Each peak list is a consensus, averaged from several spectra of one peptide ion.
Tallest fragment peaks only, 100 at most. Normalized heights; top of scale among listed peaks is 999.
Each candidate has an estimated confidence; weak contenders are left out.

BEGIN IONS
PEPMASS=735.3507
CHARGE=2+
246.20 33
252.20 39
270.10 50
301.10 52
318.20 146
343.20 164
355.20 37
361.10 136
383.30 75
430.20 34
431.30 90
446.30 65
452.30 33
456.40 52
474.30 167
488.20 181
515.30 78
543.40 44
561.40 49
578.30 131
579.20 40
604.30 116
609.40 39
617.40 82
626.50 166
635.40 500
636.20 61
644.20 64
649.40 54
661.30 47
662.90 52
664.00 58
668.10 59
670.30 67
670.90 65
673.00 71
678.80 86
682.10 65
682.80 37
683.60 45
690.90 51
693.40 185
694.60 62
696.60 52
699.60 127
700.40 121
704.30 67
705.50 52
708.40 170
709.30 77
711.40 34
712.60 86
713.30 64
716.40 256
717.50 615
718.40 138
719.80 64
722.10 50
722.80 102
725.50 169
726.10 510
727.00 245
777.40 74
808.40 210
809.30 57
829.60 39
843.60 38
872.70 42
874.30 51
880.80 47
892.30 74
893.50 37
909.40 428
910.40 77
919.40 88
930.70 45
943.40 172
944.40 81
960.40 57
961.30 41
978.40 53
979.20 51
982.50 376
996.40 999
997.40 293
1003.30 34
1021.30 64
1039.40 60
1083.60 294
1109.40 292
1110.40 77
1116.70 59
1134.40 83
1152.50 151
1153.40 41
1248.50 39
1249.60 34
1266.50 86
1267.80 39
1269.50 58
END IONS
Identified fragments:
318.20 → y3
431.30 → y4
578.30 → y5
693.40 → y6
808.40 → y7
909.40 → y8
996.40 → y9
1109.40 → y10
1269.50 → y11
635.40 → y11^2
678.80 → y12^2
361.10 → b3
474.30 → b4
777.40 → b7
892.30 → b8
1039.40 → b9
1152.50 → b10
1266.50 → b11
301.10 → y3-NH3
978.40 → y9-H2O
343.20 → b3-H2O
644.20 → b6-H2O
874.30 → b8-H2O
1134.40 → b10-H2O
1248.50 → b11-H2O
726.10 → prec-H2O^2
579.20 → y5 M+1
694.60 → y6 M+1
809.30 → y7 M+1
910.40 → y8 M+1
997.40 → y9 M+1
1110.40 → y10 M+1
1153.40 → b10 M+1
What it could be:
  LSC[Carbamidomethyl]LSTDDFINGK (confidence 99%)
Formula: C62H100N16O23S
Backbone bonds with an ion: 11 of 12
Residues the ladder does not order: G12-K13

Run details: The biological source of the sample is Schizosaccharomyces pombe. Peptides were fragmented with CID. Fragment masses are of low resolution, good to about 0.5 m/z.